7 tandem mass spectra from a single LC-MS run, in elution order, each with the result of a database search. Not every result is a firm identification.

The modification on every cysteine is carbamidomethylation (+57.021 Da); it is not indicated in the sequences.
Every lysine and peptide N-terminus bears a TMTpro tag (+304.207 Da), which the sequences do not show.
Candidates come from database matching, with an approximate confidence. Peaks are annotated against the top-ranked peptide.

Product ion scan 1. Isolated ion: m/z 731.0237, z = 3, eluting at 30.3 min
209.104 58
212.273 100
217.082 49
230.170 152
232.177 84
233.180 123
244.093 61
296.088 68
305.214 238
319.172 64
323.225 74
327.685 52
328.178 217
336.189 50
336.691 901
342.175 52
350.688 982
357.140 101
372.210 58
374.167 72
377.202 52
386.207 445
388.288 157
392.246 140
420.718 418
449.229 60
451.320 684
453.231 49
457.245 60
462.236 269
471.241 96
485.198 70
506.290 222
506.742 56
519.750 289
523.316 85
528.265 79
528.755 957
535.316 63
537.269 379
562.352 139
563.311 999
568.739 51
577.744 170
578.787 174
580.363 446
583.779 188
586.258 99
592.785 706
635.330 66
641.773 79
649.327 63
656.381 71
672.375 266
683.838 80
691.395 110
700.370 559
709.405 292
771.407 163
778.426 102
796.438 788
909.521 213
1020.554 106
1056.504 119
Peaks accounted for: 451.320: y1 | 580.363: y2 | 709.405: y3 | 796.438: y4 | 909.521: y5 | 392.246: b1 | 506.290: b2 | 563.311: b3 | 700.370: b4 | 350.688: b4^2 | 577.744: b8^2 | 641.773: b9^2 | 562.352: y2-H2O | 691.395: y3-H2O | 778.426: y4-H2O | 1020.554: y6-NH3 | 342.175: b4-NH3^2 | 471.241: b7-H3PO4^2 | 1056.504: b8-H3PO4 | 528.755: b8-H3PO4^2 | 568.739: b8-H2O^2 | 592.785: b9-H3PO4^2 | 649.327: b10-H3PO4^2 | 535.316: a3 | 672.375: a4 | 217.082: SE internal | 244.093: DQ internal | 305.214: intact tag
Leading candidate: SNGHTS(+79.97)ADQLSEEK
Confidence: more likely than not
Other contenders: SNGHT(+79.97)SADQLSEEK [less likely]
The site of the modification is ambiguous.
From protein: Ras-related protein Rab-27A (Rab27a, Q9ERI2) | Measured neutral mass: 2190.049 Da

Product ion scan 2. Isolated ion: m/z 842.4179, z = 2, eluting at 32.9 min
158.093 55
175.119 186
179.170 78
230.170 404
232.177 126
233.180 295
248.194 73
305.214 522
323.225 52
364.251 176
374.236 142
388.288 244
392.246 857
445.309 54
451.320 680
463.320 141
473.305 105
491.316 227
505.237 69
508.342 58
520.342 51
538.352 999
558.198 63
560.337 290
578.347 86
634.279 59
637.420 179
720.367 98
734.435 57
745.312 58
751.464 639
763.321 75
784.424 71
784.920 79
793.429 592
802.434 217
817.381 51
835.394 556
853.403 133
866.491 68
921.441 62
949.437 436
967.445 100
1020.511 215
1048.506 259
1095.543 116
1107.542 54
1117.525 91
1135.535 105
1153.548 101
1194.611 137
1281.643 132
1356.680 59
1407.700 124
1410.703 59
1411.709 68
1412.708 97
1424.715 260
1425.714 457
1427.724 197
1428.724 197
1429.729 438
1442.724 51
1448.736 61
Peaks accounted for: 451.320: y1 | 538.352: y2 | 637.420: y3 | 751.464: y4 | 866.491: y5 | 392.246: b1 | 491.316: b2 | 520.342: y2-H2O | 734.435: y4-NH3 | 1095.543: y7-H3PO4 | 1194.611: y8-H3PO4 | 473.305: b2-H2O | 560.337: b3-H3PO4 | 720.367: b4-H3PO4 | 835.394: b5-H3PO4 | 949.437: b6-H3PO4 | 1048.506: b7-H3PO4 | 1135.535: b8-H3PO4 | 364.251: a1 | 463.320: a2 | 793.429: precursor-H3PO4^2 | 305.214: intact tag
Leading candidate: SVS(+79.97)CDNVSK
Confidence: almost certain
Elemental formula: C54[13C]14H117N14[15N]4O26PS | Monoisotopic mass: 1682.8196 Da | From protein: Integrator complex subunit 12 (Ints12, Q9D168) | Measured neutral mass: 1682.821 Da

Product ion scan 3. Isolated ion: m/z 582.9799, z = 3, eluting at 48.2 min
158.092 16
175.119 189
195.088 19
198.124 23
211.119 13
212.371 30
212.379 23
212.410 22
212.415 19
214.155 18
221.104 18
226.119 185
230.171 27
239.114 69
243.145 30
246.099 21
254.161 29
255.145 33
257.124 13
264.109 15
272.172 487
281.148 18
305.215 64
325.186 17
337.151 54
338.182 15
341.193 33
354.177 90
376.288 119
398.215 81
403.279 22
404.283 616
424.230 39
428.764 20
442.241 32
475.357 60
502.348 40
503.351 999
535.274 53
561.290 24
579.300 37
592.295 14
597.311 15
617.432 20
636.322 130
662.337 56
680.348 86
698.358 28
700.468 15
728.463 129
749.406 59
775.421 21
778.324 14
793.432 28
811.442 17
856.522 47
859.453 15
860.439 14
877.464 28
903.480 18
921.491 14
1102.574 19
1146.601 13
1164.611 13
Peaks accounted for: 175.119: y1 | 272.172: y2 | 778.324: y6 | 404.283: b1 | 503.351: b2 | 728.463: b4 | 856.522: b5 | 158.092: y1-NH3 | 254.161: y2-H2O | 255.145: y2-NH3 | 341.193: y3-H3PO4 | 442.241: y4-H3PO4 | 579.300: y5-H3PO4 | 680.348: y6-H3PO4 | 793.432: y7-H3PO4 | 921.491: y8-H3PO4 | 1146.601: y10-H3PO4 | 376.288: a1 | 475.357: a2 | 700.468: a4 | 198.124: PQ-CO internal | 211.119: TH-CO internal | 221.104: TH-H2O internal | 226.119: PQ internal | 239.114: TH internal | 257.124: QQ internal | 325.186: VPQ internal | 354.177: PQQ internal | 305.215: intact tag
Leading candidate: VVPQQITHTS(+79.97)PR
Confidence: highly likely
Elemental formula: C67[13C]7H125N20[15N]2O24P | Monoisotopic mass: 1745.9150 Da | From protein: Histone deacetylase complex subunit SAP130 (Sap130, Q8BIH0) | Measured neutral mass: 1745.918 Da

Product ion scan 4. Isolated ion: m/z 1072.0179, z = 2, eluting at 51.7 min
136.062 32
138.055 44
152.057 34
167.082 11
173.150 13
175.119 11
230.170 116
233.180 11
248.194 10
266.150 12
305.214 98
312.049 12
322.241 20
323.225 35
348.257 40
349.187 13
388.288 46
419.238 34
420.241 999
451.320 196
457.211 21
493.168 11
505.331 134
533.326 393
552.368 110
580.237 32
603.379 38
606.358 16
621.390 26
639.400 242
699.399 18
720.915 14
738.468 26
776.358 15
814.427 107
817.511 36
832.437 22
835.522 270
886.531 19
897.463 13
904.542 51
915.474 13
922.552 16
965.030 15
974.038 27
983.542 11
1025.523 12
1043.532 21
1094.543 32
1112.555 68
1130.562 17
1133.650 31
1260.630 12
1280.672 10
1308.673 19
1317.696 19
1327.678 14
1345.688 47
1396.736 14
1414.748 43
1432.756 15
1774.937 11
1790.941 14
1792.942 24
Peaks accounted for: 451.320: y1 | 552.368: y2 | 639.400: y3 | 738.468: y4 | 835.522: y5 | 420.241: b1 | 533.326: b2 | 621.390: y3-H2O | 817.511: y5-H2O | 904.542: y6-H3PO4 | 1133.650: y8-H3PO4 | 699.399: b4-H3PO4 | 814.427: b5-H3PO4 | 915.474: b6-H3PO4 | 1043.532: b7-H3PO4 | 505.331: a2 | 493.168: IPS(+79.97)D internal | 305.214: intact tag
Leading candidate: DIPS(+79.97)DTQS(+79.97)PVSTK
Confidence: more likely than not
Other contenders: DIPSDT(+79.97)QS(+79.97)PVSTK [less likely]
The site of the modification is ambiguous.
From protein: Myb-binding protein 1A (Mybbp1a, Q7TPV4) | Measured neutral mass: 2142.021 Da

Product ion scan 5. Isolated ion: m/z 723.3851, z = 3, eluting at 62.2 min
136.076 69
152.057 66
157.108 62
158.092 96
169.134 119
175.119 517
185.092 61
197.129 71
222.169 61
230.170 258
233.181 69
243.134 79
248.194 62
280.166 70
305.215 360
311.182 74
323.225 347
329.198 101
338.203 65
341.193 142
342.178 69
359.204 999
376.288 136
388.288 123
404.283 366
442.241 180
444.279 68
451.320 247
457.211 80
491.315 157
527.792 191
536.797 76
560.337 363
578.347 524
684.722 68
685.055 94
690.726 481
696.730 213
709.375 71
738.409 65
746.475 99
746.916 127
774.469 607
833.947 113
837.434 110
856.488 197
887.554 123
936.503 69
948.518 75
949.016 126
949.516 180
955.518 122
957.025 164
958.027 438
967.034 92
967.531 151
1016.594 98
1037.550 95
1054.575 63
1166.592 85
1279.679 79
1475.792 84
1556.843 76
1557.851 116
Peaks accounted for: 175.119: y1 | 359.204: y3 | 404.283: b1 | 491.315: b2 | 578.347: b3 | 774.469: b5 | 887.554: b6 | 1016.594: b7 | 157.108: y1-H2O | 158.092: y1-NH3 | 341.193: y3-H2O | 342.178: y3-NH3 | 442.241: y4-H3PO4 | 1054.575: y9-H3PO4 | 527.792: y9-H3PO4^2 | 746.916: y13-H3PO4^2 | 833.947: y15-H3PO4^2 | 560.337: b3-H2O | 856.488: b13-H3PO4^2 | 376.288: a1 | 746.475: a5 | 690.726: precursor-H3PO4^3 | 169.134: PV-CO internal | 185.092: SP internal | 197.129: PV internal | 243.134: LE internal | 305.215: intact tag
Leading candidate: VSSPVLETVQQRT(+79.97)PSR
Confidence: almost certain
Elemental formula: C83[13C]7H156N25[15N]2O32P | Monoisotopic mass: 2167.1323 Da | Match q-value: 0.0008 | From protein: Serine/arginine repetitive matrix protein 2 (Srrm2, Q8BTI8) | Measured neutral mass: 2167.133 Da

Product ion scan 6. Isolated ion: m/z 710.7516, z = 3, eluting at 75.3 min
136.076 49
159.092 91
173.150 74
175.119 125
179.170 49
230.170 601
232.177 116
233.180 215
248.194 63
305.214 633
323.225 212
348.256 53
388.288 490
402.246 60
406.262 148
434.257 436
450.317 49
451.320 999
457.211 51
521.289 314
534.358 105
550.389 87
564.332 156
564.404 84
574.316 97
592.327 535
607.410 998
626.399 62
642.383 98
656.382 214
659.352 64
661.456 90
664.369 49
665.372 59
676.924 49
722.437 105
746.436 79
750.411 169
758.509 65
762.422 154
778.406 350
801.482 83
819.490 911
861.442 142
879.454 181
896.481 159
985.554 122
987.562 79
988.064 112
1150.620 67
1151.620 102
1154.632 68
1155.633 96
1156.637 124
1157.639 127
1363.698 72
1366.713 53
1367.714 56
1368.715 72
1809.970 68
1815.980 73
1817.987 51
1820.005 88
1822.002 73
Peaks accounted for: 451.320: y1 | 550.389: y2 | 607.410: y3 | 722.437: y4 | 819.490: y5 | 626.399: y6^2 | 676.924: y7^2 | 434.257: b1 | 521.289: b2 | 592.327: b3 | 778.406: b4 | 879.454: b5 | 656.382: b6^2 | 762.422: b8^2 | 801.482: y5-H2O | 574.316: b3-H2O | 861.442: b5-H2O | 406.262: a1 | 564.332: a3 | 750.411: a4 | 534.358: TK internal | 746.436: TKPD internal | 159.092: imm(W) | 305.214: intact tag
Leading candidate: ESAWTKPDGVK
Confidence: almost certain
Elemental formula: C78[13C]21H159N17[15N]6O27 | Monoisotopic mass: 2129.2302 Da | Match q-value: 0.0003 | From protein: Transcription elongation regulator 1 (Tcerg1, Q8CGF7) | Measured neutral mass: 2129.233 Da

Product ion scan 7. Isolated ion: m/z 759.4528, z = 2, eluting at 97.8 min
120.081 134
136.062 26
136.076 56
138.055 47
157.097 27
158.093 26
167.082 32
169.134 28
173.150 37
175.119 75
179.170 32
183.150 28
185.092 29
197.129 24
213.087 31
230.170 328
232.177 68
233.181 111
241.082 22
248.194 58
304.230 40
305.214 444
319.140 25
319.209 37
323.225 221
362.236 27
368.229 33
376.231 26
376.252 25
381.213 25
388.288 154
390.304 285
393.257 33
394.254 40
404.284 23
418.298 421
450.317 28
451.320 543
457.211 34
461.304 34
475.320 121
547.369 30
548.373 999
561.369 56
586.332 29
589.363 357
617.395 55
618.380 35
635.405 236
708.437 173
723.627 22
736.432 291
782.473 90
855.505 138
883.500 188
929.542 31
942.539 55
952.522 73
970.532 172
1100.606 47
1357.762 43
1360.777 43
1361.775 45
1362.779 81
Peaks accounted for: 451.320: y1 | 548.373: y2 | 635.405: y3 | 782.473: y4 | 929.542: y5 | 1100.606: y7 | 418.298: b1 | 475.320: b2 | 589.363: b3 | 736.432: b4 | 883.500: b5 | 970.532: b6 | 617.395: y3-H2O | 618.380: y3-NH3 | 952.522: b6-H2O | 390.304: a1 | 561.369: a3 | 708.437: a4 | 855.505: a5 | 942.539: a6 | 157.097: SP-CO internal | 167.082: SP-H2O internal | 185.092: SP internal | 319.140: GNF internal | 120.081: imm(F) | 305.214: intact tag
Leading candidate: LGNFFSPK
Confidence: almost certain
Elemental formula: C60[13C]14H114N12[15N]4O17 | Monoisotopic mass: 1516.8899 Da | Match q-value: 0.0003 | Measured neutral mass: 1516.891 Da

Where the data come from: Source organism: Mus musculus. The study looks for mechanisms of therapeutic escape in CRLF2-rearranged Ph-like acute lymphoblastic leukemia patient-derived xenografts treated in vivo with the JAK inhibitor ruxolitinib. Leukemia cells harvested at five treatment timepoints from two xenograft models were combined in one TMT16 phosphoproteomics pool. The pool was fractionated, and each run is one fraction. Conditions of this sample: run type: fraction series; material: leukemia cells from xenograft; health: CRLF2-rearranged Ph-like B-cell acute lymphoblastic leukemia; treatment: ruxolitinib in vivo; extract: TiO2 phosphopeptide enrichment; mixed channels: ruxolitinib 0, 3, 7, 28, 56 days in two xenograft models; fraction: 20. Protein digestion was performed with trypsin. Instrument = Q Exactive HF; fragmentation = HCD.